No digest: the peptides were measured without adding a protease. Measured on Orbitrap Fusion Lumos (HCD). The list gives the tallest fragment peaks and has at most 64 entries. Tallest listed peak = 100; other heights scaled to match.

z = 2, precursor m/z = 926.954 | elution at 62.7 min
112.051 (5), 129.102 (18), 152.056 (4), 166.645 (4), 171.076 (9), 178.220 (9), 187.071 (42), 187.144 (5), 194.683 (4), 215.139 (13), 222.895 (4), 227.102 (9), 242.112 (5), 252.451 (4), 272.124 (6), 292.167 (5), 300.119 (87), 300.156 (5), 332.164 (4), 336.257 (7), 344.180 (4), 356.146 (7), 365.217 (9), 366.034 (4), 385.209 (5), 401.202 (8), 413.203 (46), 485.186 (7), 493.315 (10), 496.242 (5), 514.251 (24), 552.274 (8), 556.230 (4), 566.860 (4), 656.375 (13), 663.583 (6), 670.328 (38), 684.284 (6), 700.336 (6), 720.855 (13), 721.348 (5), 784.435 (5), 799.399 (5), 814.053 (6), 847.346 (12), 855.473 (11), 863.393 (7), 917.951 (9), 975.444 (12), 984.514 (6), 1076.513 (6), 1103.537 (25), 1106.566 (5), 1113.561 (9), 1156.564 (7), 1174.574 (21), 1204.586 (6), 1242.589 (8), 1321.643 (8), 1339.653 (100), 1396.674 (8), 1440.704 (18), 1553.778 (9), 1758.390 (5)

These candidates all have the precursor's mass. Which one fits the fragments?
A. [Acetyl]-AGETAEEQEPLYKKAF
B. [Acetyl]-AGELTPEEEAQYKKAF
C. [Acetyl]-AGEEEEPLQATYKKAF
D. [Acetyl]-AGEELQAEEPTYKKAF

B fits best.

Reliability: confident
Ions assigned: y3 at 365.217, y4 at 493.315, y5 at 656.375, y6 at 784.435, y7 at 855.473, y8 at 984.514, y9 at 1113.561, y10 at 1242.589, y11 at 1339.653, y11^2+ at 670.328, y12 at 1440.704, y12^2+ at 720.855, y13 at 1553.778, b2 at 171.076, b3 at 300.119, b4 at 413.203, b5 at 514.251, y11-18 at 1321.643, b5-18 at 496.242, a3 at 272.124, a4 at 385.209, parent-18^2+ at 917.951, GE internal at 187.071, LT-28 internal at 187.144, LT internal at 215.139, PE internal at 227.102, YK internal at 292.167, GEL internal at 300.156, ELT internal at 344.180, PEE internal at 356.146, GELT internal at 401.202, PEEE internal at 485.186, PEEEAQ internal at 684.284